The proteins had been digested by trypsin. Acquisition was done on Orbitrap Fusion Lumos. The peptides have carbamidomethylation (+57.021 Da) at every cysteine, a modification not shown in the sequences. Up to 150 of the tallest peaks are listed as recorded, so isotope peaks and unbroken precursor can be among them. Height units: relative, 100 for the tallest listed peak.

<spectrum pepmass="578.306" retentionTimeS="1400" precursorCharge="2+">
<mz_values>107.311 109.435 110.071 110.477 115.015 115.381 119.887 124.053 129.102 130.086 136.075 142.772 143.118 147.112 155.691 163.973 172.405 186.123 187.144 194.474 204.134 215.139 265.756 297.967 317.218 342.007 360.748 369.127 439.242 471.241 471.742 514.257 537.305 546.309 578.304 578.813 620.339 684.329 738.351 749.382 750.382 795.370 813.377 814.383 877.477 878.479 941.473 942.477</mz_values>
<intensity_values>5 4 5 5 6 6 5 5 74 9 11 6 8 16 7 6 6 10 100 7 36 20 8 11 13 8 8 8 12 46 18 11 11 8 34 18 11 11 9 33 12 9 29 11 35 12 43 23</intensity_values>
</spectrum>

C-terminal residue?
It is lysine (K).

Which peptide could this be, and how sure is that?
1. TIKEM(ox)GYLGK: firm

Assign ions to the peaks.
129.102 y1-H2O
130.086 y1-NH3
136.075 Y immonium
147.112 y1
186.123 y2-H2O
187.144 a2
204.134 y2
215.139 b2
317.218 y3
439.242 y8-CH4SO 2+
471.241 y8 2+
471.742 y8 2+ 13C
537.305 y5
546.309 parent-CH4SO 2+
578.304 parent 2+
620.339 y6-CH4SO
684.329 y6
749.382 y7-CH4SO
750.382 y7-CH4SO 13C
795.370 y7-H2O
813.377 y7
814.383 y7 13C
877.477 y8-CH4SO
878.479 y8-CH4SO 13C
941.473 y8
942.477 y8 13C

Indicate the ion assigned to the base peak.
That peak, m/z 187.144, is a2: the first 2 residues (TI), charge 1+, minus CO.

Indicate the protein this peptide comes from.
Uncharacterized protein (Fjoh_1428, A5FK16), residues 39 to 48.

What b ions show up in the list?
b2.